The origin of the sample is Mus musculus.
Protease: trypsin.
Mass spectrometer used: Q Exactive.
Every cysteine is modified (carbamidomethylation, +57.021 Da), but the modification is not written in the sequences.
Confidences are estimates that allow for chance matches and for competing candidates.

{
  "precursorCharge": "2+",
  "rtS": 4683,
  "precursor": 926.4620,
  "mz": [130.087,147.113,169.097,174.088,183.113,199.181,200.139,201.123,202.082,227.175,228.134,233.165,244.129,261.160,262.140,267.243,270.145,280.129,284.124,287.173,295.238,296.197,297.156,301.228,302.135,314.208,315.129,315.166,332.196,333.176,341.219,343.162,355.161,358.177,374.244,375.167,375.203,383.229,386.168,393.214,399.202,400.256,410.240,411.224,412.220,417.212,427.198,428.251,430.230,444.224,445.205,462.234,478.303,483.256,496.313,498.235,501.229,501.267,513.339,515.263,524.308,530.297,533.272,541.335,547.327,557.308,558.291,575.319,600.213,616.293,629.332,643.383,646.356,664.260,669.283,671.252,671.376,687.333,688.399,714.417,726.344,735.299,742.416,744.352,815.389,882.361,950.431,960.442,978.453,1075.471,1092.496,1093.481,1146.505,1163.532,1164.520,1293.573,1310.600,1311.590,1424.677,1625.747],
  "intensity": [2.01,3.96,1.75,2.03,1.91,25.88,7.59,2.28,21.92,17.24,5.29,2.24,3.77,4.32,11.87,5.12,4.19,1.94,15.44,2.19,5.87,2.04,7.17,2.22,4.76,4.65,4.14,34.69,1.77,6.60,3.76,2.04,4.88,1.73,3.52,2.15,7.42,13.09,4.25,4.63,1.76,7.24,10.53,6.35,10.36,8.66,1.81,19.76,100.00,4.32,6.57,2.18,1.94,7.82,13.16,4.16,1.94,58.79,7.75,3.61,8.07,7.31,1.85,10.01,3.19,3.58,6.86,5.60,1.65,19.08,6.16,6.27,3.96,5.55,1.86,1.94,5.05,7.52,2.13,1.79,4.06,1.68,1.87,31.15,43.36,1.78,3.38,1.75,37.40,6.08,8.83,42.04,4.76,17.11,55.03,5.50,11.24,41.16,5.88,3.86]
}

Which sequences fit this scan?
  LLSNLFAN(+0.98)YAGADAPADK | confident

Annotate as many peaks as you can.
y1-17 (130.09) | y1 (147.11) | internal AP (169.10) | internal SN-28 (174.09) | internal LS-18 (183.11) | a2 (199.18) | internal NL-28 (200.14) | internal LS (201.12) | internal SN (202.08) | b2 (227.18) | internal NL (228.13) | internal LF-28 (233.17) | y2-18 (244.13) | internal LF (261.16) | y2 (262.14) | internal DAP (284.12) | b3-18 (296.20) | b3 (314.21) | internal AGAD (315.13) | y3-18 (315.17) | internal LFA (332.20) | y3 (333.18) | internal ADAP (355.16) | internal NLF (375.20) | a4 (400.26) | b4-18 (410.24) | b4-17 (411.22) | y4-18 (412.22) | b4 (428.25) | y4 (430.23) | internal SNLF (462.23) | y5-18 (483.26) | y5 (501.27) | a5 (513.34) | b5-17 (524.31) | b5 (541.34) | y6 (616.29) | b6-17 (671.38) | y7 (687.33) | b6 (688.40) | y8-18 (726.34) | b7-17 (742.42) | y8 (744.35) | y9 (815.39) | y10-18 (960.44) | y10 (978.45) | y11-18 (1075.47) | y11 (1093.48) | y12-18 (1146.51) | y12 (1164.52) | y13-18 (1293.57) | y13 (1311.59) | y14 (1424.68) | y16 (1625.75)

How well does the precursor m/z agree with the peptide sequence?
Since the calculated m/z is 926.4598, the error works out to +2.4 ppm.